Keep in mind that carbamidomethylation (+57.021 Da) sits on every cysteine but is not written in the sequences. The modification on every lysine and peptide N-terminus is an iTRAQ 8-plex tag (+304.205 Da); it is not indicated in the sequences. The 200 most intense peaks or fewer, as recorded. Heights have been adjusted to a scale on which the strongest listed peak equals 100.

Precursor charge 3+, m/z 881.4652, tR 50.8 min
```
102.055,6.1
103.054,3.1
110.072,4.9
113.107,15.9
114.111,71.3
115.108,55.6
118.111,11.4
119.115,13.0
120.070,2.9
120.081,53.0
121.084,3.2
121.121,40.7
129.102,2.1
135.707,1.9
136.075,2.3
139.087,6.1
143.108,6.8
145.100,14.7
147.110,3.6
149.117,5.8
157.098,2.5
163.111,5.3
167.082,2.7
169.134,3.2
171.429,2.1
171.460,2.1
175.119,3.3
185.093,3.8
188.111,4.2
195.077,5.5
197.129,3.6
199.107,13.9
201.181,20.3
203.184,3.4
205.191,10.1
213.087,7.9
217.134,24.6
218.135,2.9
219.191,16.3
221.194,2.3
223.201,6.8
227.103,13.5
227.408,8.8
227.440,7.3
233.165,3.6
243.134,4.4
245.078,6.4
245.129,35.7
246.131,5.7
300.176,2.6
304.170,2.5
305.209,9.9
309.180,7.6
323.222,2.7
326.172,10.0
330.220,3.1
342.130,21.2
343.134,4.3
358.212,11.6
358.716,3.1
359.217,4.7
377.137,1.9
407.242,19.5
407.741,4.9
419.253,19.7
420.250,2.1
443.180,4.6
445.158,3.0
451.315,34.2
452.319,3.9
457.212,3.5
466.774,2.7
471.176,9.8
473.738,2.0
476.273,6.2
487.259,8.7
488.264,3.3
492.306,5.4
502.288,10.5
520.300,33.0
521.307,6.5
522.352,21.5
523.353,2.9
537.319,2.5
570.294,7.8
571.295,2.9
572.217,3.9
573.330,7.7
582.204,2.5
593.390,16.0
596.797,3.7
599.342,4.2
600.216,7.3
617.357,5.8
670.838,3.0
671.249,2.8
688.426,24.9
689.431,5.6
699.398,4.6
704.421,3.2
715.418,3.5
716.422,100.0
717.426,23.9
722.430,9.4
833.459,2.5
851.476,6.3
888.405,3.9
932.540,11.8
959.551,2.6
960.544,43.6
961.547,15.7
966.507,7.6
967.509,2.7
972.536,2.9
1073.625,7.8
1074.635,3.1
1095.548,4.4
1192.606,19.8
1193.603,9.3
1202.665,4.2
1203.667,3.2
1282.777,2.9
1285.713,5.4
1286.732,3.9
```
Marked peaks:
716.422  b4
114.111  reporter
115.108  reporter
960.544  b6
121.121  reporter
245.129  internal-PF
451.315  y1
520.300  b2
688.426  a4
217.134  internal-PF-CO
717.426  b4 13C
522.352  y2
342.130  internal-PED
1192.606  y8
419.253  b1
593.390  y3
113.107  reporter
961.547  b6 13C
199.107  internal-TP
227.103  internal-PE
119.115  reporter
358.212  internal-PFI
118.111  reporter
502.288  b2-H2O
305.209  cleaved tag
722.430  y4
1193.603  y8 13C
1073.625  b7
966.507  y6
600.216  internal-PEDEE
521.307  b2 13C
245.078  internal-ED
851.476  y5
102.055  imm E
617.357  b3
246.131  internal-PF 13C
689.431  a4 13C
492.306  a2
1285.713  b9-H2O
359.217  internal-PFI 13C
699.398  b4-NH3
243.134  internal-IE
1095.548  y7
343.134  internal-PED 13C
599.342  b3-H2O
1202.665  b8
452.319  y1 13C
596.797  y8^2+
197.129  internal-PV
169.134  internal-PV-CO
1203.667  b8 13C
704.421  y4-H2O
1074.635  b7 13C
523.353  y2 13C
218.135  internal-PF-CO 13C
671.249  internal-PEDEEA
967.509  y6 13C
833.459  y5-H2O
Putative peptide: NTPVPFIETFPEDEEAAK 0.99
Error: +0.0 ppm; Intensity explained: 69%; Backbone bonds with an ion: 15 of 17; Neutral mass: 2641.374 Da; Residues the ladder does not order: P5-F6, T9-F10

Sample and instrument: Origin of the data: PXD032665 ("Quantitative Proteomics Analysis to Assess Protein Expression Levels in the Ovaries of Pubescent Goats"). The sample was obtained from Capra hircus. Sample conditions: strain: Anhui white goat; material: ovary; itraq mix: prepubertal and pubertal ovaries. Proteolytic enzyme: trypsin. The mass spectrometer was Q Exactive HF.